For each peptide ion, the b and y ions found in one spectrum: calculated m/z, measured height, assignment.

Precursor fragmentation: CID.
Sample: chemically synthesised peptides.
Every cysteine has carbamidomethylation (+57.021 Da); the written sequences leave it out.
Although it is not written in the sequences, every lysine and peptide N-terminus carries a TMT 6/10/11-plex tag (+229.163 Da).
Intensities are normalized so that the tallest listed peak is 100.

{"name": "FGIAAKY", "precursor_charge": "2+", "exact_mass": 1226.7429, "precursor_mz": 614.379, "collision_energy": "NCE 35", "mzs": [182.081, 377.239, 434.260, 523.842, 539.339, 547.344, 610.376, 618.381, 681.413, 689.418, 794.497, 851.519, 1046.676], "intensities": [2, 23, 28, 100, 22, 51, 3, 6, 62, 13, 12, 49, 1], "ion": ["y1+", "b1+", "b2+", "b6++", "y2+", "b3+", "y3+", "b4+", "y4+", "b5+", "y5+", "y6+", "b6+"]}

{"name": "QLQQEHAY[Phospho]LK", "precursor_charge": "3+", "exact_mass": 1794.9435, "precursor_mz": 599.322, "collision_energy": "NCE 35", "mzs": [358.229, 366.698, 376.276, 402.217, 470.746, 471.313, 489.360, 497.269, 532.788, 535.268, 654.303, 663.326, 710.845, 719.868, 727.430, 732.389, 803.427, 856.473, 940.485, 993.531], "intensities": [11, 3, 56, 12, 46, 38, 53, 100, 52, 7, 53, 4, 10, 16, 19, 39, 63, 59, 5, 8], "ion": ["b1+", "y3++", "y1+", "y4++", "y5++", "b2+", "y2+", "b6++", "b7++", "y6++", "b8++", "y8++", "b9++", "y9++", "b4+", "y3+", "y4+", "b5+", "y5+", "b6+"]}

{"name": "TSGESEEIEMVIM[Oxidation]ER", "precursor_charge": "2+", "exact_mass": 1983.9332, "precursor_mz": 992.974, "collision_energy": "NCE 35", "mzs": [331.218, 418.250, 475.271, 564.281, 604.314, 663.349, 691.346, 794.390, 820.389, 923.432, 949.431, 1036.517, 1062.515, 1165.559, 1191.558, 1322.598, 1381.634, 1421.667, 1534.751, 1810.829], "intensities": [25, 12, 12, 12, 88, 12, 25, 38, 62, 25, 100, 25, 38, 25, 88, 38, 25, 62, 38, 12], "ion": ["b1+", "b2+", "b3+", "y4+", "b4+", "y5+", "b5+", "y6+", "b6+", "y7+", "b7+", "y8+", "b8+", "y9+", "b9+", "b10+", "y11+", "b11+", "b12+", "b14+"]}

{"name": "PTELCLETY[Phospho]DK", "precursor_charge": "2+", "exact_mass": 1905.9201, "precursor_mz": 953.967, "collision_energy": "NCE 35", "mzs": [376.276, 428.271, 491.303, 539.257, 557.313, 619.272, 670.397, 675.814, 734.332, 740.336, 790.859, 830.428, 835.380, 943.512, 964.423, 1072.555, 1077.507, 1173.602, 1237.537, 1350.621, 1416.632, 1479.664, 1531.659, 1580.712], "intensities": [100, 10, 16, 7, 60, 4, 40, 3, 13, 3, 4, 46, 44, 17, 1, 49, 29, 13, 8, 33, 8, 3, 90, 5], "ion": ["y1+", "b2+", "y2+", "y6++", "b3+", "y7++", "b4+", "y8++", "y3+", "y9++", "y10++", "b5+", "y4+", "b6+", "y5+", "b7+", "y6+", "b8+", "y7+", "y8+", "b9+", "y9+", "b10+", "y10+"]}

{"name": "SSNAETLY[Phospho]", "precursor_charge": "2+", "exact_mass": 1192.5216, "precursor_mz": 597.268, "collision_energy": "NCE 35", "mzs": [262.048, 375.132, 404.234, 476.179, 518.277, 589.314, 605.222, 676.259, 718.357, 790.302, 819.405, 932.489], "intensities": [3, 30, 1, 33, 5, 100, 2, 3, 36, 1, 41, 5], "ion": ["y1+", "y2+", "b2+", "y3+", "b3+", "b4+", "y4+", "y5+", "b5+", "y6+", "b6+", "b7+"]}

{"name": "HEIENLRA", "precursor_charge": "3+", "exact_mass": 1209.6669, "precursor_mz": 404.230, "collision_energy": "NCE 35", "mzs": [184.118, 246.156, 248.639, 301.666, 305.182, 358.208, 359.240, 367.229, 369.703, 422.730, 426.724, 473.283, 483.266, 496.272, 561.317, 602.326, 609.356, 715.410, 738.398], "intensities": [6, 12, 37, 2, 43, 9, 21, 55, 54, 2, 8, 61, 3, 70, 5, 100, 12, 10, 2], "ion": ["b1++", "y2+", "b2++", "y5++", "b3++", "y6++", "y3+", "b1+", "b4++", "y7++", "b5++", "y4+", "b6++", "b2+", "b7++", "y5+", "b3+", "y6+", "b4+"]}

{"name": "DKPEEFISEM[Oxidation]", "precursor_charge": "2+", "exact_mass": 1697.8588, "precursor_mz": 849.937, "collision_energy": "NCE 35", "mzs": [345.197, 529.300, 602.834, 659.376, 702.455, 767.414, 771.323, 928.550, 997.418, 1057.593, 1204.661, 1317.745, 1354.676], "intensities": [19, 15, 38, 65, 38, 100, 4, 8, 4, 8, 8, 15, 15], "ion": ["b1+", "b5++", "b6++", "b7++", "b2+", "b9++", "y6+", "b4+", "y8+", "b5+", "b6+", "b7+", "y9+"]}

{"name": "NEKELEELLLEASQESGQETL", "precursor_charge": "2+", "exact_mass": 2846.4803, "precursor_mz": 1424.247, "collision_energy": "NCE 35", "mzs": [473.256, 490.251, 634.304, 763.347, 830.514, 835.492, 891.405, 900.014, 935.532, 959.556, 978.437, 979.048, 1043.078, 1049.475, 1072.640, 1107.599, 1151.115, 1178.517, 1179.626, 1188.123, 1201.683, 1243.655, 1252.645, 1291.601, 1308.176, 1330.725, 1358.700, 1404.685, 1443.810, 1517.769, 1556.894, 1646.812, 1669.978, 1775.854, 1799.020, 1870.057, 1957.089], "intensities": [3, 2, 5, 8, 13, 23, 12, 44, 35, 26, 14, 12, 25, 13, 23, 56, 26, 15, 31, 17, 41, 53, 3, 17, 59, 66, 45, 2, 62, 3, 100, 2, 85, 2, 82, 36, 9], "ion": ["b2+", "y4+", "y6+", "y7+", "b3+", "b10++", "y8+", "b11++", "b12++", "b4+", "y9+", "b13++", "b14++", "y10+", "b5+", "b15++", "b16++", "y11+", "b17++", "y19++", "b6+", "b18++", "y20++", "y12+", "b19++", "b7+", "b20++", "y13+", "b8+", "y14+", "b9+", "y15+", "b10+", "y16+", "b11+", "b12+", "b13+"]}

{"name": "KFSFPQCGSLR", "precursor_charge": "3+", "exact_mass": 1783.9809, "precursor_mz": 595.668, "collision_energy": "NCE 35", "mzs": [175.119, 188.121, 288.203, 294.218, 367.752, 375.235, 409.203, 411.268, 432.257, 482.737, 484.802, 526.253, 533.328, 587.428, 597.358, 677.373, 705.884, 720.346, 734.497, 749.400, 805.942, 817.398, 821.529, 964.467, 968.597, 1051.499, 1198.567], "intensities": [12, 4, 3, 10, 26, 5, 19, 73, 13, 10, 80, 4, 5, 17, 1, 24, 35, 12, 14, 56, 45, 100, 12, 12, 19, 9, 9], "ion": ["y1+", "y3++", "y2+", "b1++", "b2++", "y3+", "y7++", "b3++", "y4+", "y8++", "b4++", "y9++", "b5++", "b1+", "b6++", "b7++", "b8++", "y6+", "b2+", "b9++", "b10++", "y7+", "b3+", "y8+", "b4+", "y9+", "y10+"]}

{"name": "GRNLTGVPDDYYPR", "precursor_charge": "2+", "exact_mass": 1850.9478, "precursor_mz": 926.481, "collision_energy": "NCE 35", "mzs": [272.172, 435.235, 443.293, 557.336, 570.322, 598.298, 627.836, 670.420, 709.367, 713.325, 771.467, 783.389, 790.899, 828.352, 839.425, 1024.473, 1081.495, 1139.637, 1182.543, 1254.664, 1295.627, 1409.670, 1417.727, 1580.791, 1677.843], "intensities": [1, 2, 3, 2, 3, 100, 8, 1, 3, 61, 2, 2, 6, 6, 4, 2, 2, 60, 3, 83, 2, 4, 2, 4, 2], "ion": ["y2+", "y3+", "b2+", "b3+", "b9++", "y4+", "b10++", "b4+", "b11++", "y5+", "b5+", "y13++", "b12++", "y6+", "b13++", "y8+", "y9+", "b9+", "y10+", "b10+", "y11+", "y12+", "b11+", "b12+", "b13+"]}